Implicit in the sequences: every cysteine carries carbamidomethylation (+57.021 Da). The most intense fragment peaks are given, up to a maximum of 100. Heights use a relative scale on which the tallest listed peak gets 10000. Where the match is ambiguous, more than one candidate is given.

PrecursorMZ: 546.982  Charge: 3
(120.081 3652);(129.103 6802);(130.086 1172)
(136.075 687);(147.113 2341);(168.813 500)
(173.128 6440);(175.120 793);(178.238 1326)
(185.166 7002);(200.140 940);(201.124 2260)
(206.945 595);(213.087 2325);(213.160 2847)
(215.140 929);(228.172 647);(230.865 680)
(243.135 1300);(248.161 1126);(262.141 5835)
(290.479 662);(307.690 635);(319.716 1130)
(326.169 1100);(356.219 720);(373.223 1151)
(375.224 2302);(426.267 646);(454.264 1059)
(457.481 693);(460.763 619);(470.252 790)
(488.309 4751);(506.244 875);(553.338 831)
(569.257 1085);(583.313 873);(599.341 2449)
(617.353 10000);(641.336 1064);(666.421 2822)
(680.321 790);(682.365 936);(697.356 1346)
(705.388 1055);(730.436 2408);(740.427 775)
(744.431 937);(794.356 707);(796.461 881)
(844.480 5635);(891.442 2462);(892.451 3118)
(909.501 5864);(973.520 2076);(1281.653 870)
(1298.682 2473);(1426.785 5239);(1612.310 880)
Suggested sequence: IVKPDIENIELIDK
ID confidence: high
Alternatives: none
Molecular formula: C74H127N17O24 | Protein match: m7GpppX diphosphatase (LOC113505511, A0A7E5WTA2) | Location: 328-341 | Measured neutral mass: 1637.924 Da | Stretches of unproven order: I1-V2, P4-D5
Fragment ions: 129.103: y1-H2O | 130.086: y1-NH3 | 147.113: y1 | 185.166: a2 | 213.087: internal PD | 213.160: b2 | 215.140: internal IE-CO | 228.172: internal VK | 243.135: internal IE | 262.141: y2 | 356.219: internal IEL | 375.224: y3 | 454.264: internal KPDI | 488.309: y4 | 553.338: b5 | 569.257: internal PDIEN | 599.341: y5-H2O | 617.353: y5 | 641.336: y11-NH3^2+ | 666.421: b6 | 705.388: y12-NH3^2+ | 730.436: y6 | 844.480: y7 | 909.501: b8 | 973.520: y8 | 1281.653: y11-NH3 | 1298.682: y11 | 1426.785: y12

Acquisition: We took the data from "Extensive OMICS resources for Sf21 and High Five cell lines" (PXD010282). Organisms in this study: Spodoptera frugiperda and Trichoplusia ni. Experimental condition: strain: High Five; material: cells; extract: tryptic peptides, high pH reversed-phase prefractionated; method: MaxQuant Andromeda peak list, HCD FTMS. The digestion used trypsin. Fragment peaks have been charge-reduced to 1+ wherever their charge could be determined.